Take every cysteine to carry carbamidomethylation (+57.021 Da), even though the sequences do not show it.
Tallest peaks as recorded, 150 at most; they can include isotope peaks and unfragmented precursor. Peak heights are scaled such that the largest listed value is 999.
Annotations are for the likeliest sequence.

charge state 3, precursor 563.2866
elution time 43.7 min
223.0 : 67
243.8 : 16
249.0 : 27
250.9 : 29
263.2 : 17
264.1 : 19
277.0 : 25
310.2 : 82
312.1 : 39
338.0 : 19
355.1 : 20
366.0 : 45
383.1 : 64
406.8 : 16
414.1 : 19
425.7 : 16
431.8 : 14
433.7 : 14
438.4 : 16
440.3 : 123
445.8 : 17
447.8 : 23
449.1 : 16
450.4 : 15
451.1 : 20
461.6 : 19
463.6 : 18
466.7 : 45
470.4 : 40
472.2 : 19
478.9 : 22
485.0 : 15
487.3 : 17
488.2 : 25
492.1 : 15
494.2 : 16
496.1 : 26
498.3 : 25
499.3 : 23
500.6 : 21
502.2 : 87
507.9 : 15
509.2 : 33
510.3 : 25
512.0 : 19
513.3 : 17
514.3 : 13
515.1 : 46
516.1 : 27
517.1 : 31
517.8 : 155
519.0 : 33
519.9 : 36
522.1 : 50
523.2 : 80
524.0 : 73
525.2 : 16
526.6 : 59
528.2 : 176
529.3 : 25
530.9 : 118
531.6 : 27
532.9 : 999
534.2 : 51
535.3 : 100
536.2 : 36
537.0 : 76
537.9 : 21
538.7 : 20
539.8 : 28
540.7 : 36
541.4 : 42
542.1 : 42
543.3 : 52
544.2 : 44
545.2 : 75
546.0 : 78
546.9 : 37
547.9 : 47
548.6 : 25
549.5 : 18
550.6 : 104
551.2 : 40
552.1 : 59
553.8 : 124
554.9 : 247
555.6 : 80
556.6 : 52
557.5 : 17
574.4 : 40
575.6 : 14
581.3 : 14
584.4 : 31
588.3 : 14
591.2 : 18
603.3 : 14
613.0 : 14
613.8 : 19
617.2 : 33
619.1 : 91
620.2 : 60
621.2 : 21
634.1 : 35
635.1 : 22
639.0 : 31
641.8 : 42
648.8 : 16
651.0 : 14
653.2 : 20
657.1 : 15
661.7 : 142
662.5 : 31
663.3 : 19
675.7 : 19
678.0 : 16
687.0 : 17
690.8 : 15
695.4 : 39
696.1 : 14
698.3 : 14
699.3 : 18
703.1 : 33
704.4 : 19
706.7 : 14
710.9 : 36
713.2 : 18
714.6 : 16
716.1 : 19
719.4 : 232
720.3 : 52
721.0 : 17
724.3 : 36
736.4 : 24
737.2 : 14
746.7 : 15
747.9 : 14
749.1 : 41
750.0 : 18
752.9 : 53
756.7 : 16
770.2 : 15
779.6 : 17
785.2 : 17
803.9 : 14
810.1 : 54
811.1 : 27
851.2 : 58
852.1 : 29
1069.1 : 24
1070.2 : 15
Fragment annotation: y_5^2 (310.2) | y_11^2 (661.7) | y_12^2 (719.4) | b_9^2 (535.3) | b_11^2 or y_5 (619.1)
First choice: SYDPHIVQEPAIYR
Chance of being right: 99%
Could also be: nothing close
Calculated monoisotopic mass: 1686.8366 Da; Precursor error: +0.8 ppm; Backbone bonds with an ion: 3 of 13

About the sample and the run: Untargeted LC-MS runs of samples labelled Opuntia (prickly pear cactus), in two groups coded E and EndoR that were acquired on different occasions. Proteins were cut into peptides with trypsin. Fragmentation method: CID. The fragment scans are low resolution (about ±0.5 m/z).